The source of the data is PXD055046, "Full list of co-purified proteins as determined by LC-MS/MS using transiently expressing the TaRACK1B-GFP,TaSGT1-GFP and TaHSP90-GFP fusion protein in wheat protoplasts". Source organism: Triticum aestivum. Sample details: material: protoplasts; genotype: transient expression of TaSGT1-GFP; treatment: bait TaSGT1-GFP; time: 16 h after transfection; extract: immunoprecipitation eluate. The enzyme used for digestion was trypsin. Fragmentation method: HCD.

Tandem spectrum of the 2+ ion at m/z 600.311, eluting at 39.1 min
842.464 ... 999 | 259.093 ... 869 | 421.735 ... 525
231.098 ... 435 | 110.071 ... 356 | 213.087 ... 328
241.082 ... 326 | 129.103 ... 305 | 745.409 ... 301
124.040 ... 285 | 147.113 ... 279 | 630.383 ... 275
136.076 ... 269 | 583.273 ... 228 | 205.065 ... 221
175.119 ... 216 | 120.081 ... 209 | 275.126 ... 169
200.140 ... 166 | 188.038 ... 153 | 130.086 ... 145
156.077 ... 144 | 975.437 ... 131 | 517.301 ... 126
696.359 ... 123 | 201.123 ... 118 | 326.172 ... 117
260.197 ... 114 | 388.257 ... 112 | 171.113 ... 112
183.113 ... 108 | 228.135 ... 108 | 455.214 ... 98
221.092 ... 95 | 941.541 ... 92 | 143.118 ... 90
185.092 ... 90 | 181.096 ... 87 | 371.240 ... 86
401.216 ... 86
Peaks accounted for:
- 147.11: y1
- 260.20: y2
- 388.26: y3
- 517.30: y4
- 630.38: y5
- 745.41: y6
- 842.46: y7
- 421.74: y7(2+)
- 259.09: b2
- 455.21: b4
- 129.10: y1-18
- 130.09: y1-17
- 241.08: b2-18
- 231.10: a2
- 185.09: int. PD-28
- 213.09: int. PD
- 326.17: int. EVP
- 583.27: int. PDIEQ
- 696.36: int. PDIEQL
Assignment: EEVPDIEQLK
Match probability: 99%
Alternative assignments: none
Mods: none | Formula: C52H86N12O20 | Share of listed intensity explained: 64% | Backbone bonds with an ion: 8 of 9 | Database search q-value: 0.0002 | Observed mass: 1198.607 Da | Order not fixed by the main ion series: none